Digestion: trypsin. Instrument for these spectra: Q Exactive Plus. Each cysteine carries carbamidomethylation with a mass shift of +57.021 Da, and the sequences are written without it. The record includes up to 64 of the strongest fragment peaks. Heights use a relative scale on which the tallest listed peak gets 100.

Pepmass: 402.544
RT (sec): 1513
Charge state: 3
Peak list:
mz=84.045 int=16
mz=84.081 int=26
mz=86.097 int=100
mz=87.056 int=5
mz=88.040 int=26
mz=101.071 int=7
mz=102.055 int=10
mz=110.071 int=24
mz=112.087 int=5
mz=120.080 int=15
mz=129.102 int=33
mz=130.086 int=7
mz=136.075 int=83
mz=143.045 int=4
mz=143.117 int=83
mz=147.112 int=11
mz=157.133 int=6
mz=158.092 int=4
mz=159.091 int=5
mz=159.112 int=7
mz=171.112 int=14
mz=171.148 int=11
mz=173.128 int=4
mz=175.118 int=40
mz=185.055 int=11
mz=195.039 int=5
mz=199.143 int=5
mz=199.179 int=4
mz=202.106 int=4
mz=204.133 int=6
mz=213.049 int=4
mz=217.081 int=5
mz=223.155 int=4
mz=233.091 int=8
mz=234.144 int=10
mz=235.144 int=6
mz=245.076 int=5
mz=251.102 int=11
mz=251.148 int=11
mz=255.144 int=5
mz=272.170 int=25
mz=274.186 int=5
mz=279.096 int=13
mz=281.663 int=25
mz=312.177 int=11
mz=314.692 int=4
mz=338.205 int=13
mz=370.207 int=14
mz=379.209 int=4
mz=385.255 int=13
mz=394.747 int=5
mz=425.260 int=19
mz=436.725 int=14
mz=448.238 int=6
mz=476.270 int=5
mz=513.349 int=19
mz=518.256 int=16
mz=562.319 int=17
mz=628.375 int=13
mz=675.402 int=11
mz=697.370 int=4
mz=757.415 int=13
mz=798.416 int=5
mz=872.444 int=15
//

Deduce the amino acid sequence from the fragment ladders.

A precursor at m/z 402.544 with charge 3+ means a neutral mass of 1204.610 Da.

The y-ion series, read from the C-terminus, with a start of 19.018 (water plus a proton):
y1 175.118: +156.100 = R
y2 272.170: +97.052 = P
y3 385.255: +113.085 = L/I
y4 513.349: +128.094 = K
y5 628.375: +115.026 = D
y6 757.415: +129.040 = E
y7 872.444: +115.029 = D
Gap between the last y ion and the whole peptide (MH+): 333.17 = a gap (residues unknown)

Sequence with mass gaps: <gap 333.17>DEDKLPR. Any L could be I.

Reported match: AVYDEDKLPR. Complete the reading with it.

333.17 = AVY (calculated 333.169)
Total: 1204.609 Da calculated, 1204.610 Da from the precursor.

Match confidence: almost certain
Fragment matches: 84.05: immonium E-18, 84.08: immonium K-17, 86.10: immonium L/I, 88.04: immonium D, 102.06: immonium E, 112.09: immonium R-17, 136.08: immonium Y, 143.12: a2, 158.09: y1-17, 171.11: b2, 175.12: y1, 217.08: internal-DE-28, 245.08: internal-DE, 251.10: internal-YD-28, 255.14: y2-17, 272.17: y2, 279.10: internal-YD, 314.69: y5(2+), 370.21: y6-18(2+), 379.21: y6(2+), 385.26: y3, 436.73: y7(2+), 513.35: y4, 518.26: y8(2+), 628.38: y5, 757.42: y6, 872.44: y7